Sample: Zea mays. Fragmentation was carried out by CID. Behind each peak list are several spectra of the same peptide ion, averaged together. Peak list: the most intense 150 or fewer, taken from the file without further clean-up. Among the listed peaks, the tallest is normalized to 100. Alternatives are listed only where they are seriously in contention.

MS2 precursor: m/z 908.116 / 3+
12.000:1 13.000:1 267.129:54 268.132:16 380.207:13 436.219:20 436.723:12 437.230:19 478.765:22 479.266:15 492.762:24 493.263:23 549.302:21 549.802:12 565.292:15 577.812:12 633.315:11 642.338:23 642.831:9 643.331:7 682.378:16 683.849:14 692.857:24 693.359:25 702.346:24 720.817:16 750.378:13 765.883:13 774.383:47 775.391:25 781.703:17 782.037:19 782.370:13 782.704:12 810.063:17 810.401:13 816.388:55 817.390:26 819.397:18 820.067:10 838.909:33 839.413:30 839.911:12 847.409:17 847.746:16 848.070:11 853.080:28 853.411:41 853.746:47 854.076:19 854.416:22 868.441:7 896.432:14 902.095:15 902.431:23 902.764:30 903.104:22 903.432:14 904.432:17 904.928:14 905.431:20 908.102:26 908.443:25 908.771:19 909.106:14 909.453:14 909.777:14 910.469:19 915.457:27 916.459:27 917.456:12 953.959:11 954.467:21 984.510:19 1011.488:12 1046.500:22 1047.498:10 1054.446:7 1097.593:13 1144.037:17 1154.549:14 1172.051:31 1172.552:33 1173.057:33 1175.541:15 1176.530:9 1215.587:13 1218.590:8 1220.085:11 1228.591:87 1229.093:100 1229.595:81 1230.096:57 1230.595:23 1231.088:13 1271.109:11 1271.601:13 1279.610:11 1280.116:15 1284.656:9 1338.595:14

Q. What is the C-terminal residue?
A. F, phenylalanine.

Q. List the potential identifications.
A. TWKPFNPILGETYEMVNHQGITF
Match confidence: firm, 99%
Could also be: none found

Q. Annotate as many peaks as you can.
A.
- 1229.093: b21^2 isotope
- 1228.591: b21^2
- 1229.595: b21^2 2nd isotope
- 1230.096: b21^2 3rd isotope
- 816.388: y7
- 267.129: y2
- 774.383: b6
- 1172.552: b20^2 isotope
- 838.909: b14^2
- 1173.057: b20^2 2nd isotope
- 1172.051: b20^2
- 839.413: b14^2 isotope
- 902.764: precursor-H2O^3 2nd isotope
- 916.459: y8 isotope
- 915.457: y8
- 908.102: precursor^3
- 817.390: y7 isotope
- 908.443: precursor^3 isotope
- 775.391: b6 isotope
- 693.359: b12^2 isotope
- 692.857: b12^2
- 702.346: y6
- 492.762: b8^2
- 902.431: precursor-H2O^3 isotope
- 493.263: b8^2 isotope
- 642.338: b11^2
- 1046.500: y9
- 903.104: precursor-H2O^3 3rd isotope
- 549.302: b9^2
- 954.467: b16^2 isotope
- 436.219: b7^2
- 905.431: b15^2 2nd isotope
- 908.771: precursor^3 2nd isotope
- 984.510: b8
- 437.230: y4
- 904.432: b15^2
- 268.132: y2 isotope
- 682.378: internal PFNPIL
- 565.292: y5
- 902.095: precursor-H2O^3
- 1175.541: y10
- 904.928: b15^2 isotope
- 909.106: precursor^3 3rd isotope
- 683.849: b12-H2O^2
- 1338.595: y11
- 380.207: y3
- 1097.593: b9
- 765.883: b13-NH3^2
- 549.802: b9^2 isotope
- 839.911: b14^2 2nd isotope
- 917.456: y8 2nd isotope
- 577.812: b10^2
- 436.723: b7^2 isotope
- 953.959: b16^2
- 1220.085: b21-NH3^2
- 1047.498: y9 isotope
- 642.831: b11^2 isotope
- 1176.530: y10 isotope
- 643.331: b11^2 2nd isotope

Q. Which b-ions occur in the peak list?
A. b6, b7, b8, b9, b10, b11, b12, b14, b15, b16, b20 and b21.